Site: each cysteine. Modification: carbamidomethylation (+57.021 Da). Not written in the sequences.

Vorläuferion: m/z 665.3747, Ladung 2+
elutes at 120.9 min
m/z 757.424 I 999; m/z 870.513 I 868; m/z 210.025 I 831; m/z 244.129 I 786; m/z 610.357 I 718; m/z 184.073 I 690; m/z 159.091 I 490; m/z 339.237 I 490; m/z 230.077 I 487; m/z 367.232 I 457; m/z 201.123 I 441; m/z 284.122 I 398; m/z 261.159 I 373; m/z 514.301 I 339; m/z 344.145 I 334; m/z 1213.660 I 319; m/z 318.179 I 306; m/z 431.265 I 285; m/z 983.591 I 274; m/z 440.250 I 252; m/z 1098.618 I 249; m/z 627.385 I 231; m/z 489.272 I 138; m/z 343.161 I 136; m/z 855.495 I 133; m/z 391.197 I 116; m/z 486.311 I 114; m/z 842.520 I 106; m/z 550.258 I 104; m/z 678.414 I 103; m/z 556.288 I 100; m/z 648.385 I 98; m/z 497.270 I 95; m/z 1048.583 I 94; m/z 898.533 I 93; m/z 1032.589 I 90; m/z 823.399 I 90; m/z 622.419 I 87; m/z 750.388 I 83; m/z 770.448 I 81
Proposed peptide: KDPVGLFLLDNV
Certainty: 0.99
Elemental formula: C62H100N14O18
Calculated mass: 1328.7340 Da
Bond coverage: 8 of 11
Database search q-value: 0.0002
Neutral mass: 1328.735 Da
Specificity: one end was not made by the enzyme
Stretches of unproven order: K1-D2, P3-V4, N11-V12
Fragment assignments: 244.129 b2; 440.250 b4; 497.270 b5; 610.357 b6; 757.424 b7; 870.513 b8; 983.591 b9; 1098.618 b10; 318.179 int(GLF); 343.161 int(LDN); 367.232 int(PVGL); 431.265 int(GLFL); 489.272 int(FLLD); 514.301 int(PVGLF); 627.385 int(PVGLFL)

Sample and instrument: Sample from Salmo salar. Sample details: material: blood plasma. Digestion was done with trypsin. Run on Q Exactive.